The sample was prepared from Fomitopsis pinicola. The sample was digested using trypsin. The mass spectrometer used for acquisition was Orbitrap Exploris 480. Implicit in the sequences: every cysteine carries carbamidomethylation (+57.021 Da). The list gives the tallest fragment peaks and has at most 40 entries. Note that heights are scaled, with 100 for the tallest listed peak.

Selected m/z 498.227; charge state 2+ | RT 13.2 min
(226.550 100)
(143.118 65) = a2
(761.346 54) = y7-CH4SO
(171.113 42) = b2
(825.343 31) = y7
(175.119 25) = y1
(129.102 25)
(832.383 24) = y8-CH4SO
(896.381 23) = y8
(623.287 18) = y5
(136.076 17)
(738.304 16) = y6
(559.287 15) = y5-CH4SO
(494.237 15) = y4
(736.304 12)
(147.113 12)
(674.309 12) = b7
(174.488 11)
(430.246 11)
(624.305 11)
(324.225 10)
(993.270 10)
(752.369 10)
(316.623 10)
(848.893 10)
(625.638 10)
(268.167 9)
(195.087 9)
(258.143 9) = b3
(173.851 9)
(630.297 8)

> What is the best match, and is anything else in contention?
VASDEATM[+15.9949]R
Match confidence: 99%
Other candidates: nothing close

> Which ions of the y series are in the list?
y1, y4, y5, y6, y7 and y8.

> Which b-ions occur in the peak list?
b2, b3 and b7.